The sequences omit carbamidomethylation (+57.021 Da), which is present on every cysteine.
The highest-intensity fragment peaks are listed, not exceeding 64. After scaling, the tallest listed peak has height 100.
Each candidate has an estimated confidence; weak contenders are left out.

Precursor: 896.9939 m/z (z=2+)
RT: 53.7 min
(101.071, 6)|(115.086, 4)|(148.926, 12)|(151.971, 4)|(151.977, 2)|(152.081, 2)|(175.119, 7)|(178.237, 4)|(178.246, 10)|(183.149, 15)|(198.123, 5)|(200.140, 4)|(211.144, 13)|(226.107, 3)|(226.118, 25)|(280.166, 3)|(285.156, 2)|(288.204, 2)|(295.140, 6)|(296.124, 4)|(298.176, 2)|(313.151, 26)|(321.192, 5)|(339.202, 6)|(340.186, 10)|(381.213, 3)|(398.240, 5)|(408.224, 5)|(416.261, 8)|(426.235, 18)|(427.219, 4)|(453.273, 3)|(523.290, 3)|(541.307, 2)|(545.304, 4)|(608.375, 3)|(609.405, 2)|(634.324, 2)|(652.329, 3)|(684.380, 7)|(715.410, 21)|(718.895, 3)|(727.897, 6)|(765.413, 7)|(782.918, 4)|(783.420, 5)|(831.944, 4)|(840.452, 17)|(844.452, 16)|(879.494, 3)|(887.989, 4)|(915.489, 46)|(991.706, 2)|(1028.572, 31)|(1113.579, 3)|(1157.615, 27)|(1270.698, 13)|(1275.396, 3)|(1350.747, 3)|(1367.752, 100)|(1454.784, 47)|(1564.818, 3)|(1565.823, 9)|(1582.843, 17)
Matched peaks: y1 = 175.119 | y2 = 288.204 | y3 = 416.261 | y4 = 545.304 | y6 = 715.410 | y7 = 844.452 | y8 = 915.489 | y9 = 1028.572 | y10 = 1157.615 | y11 = 1270.698 | y12 = 1367.752 | y12 2+ = 684.380 | y13 = 1454.784 | y13 2+ = 727.897 | y14 = 1582.843 | y15 2+ = 840.452 | b2 = 211.144 | b3 = 339.202 | b4 = 426.235 | b5 = 523.290 | b7 = 765.413 | y13-H2O 2+ = 718.895 | y14-H2O = 1564.818 | y14-NH3 = 1565.823 | y14-H2O 2+ = 782.918 | y15-NH3 2+ = 831.944 | b3-H2O = 321.192 | b4-H2O = 408.224 | a2 = 183.149 | a4 = 398.240 | precursor-H2O 2+ = 887.989 | int PQ-CO = 198.123 | int PQ = 226.118 | int SPL-H2O = 280.166 | int PQS-H2O = 295.140 | int SPL = 298.176 | int PQS = 313.151 | int PLE = 340.186 | int SPLE = 427.219 | int PLEI = 453.273 | int PQSPLE = 652.329 | imm. Q = 101.071 | y14-H2O 2+ isotope = 783.420
Best candidate: LPQSPLEIAEGLEQLR
Chance of being right: 0.50
Close rivals: LPQSPLELAEGLEQLR (confidence 0.50)
Observed mass: 1791.973 Da

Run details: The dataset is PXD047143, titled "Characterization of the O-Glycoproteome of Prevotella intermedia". Origin (species): Prevotella intermedia ATCC 25611 = DSM 20706. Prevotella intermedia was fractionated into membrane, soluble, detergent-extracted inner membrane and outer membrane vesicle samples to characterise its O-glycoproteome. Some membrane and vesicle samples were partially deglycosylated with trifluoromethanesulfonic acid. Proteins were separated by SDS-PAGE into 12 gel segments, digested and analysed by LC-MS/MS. Sample details: strain: ATCC 25611. The sample was digested using trypsin. Spectra were acquired by HCD fragmentation; the instrument was Orbitrap Fusion Lumos.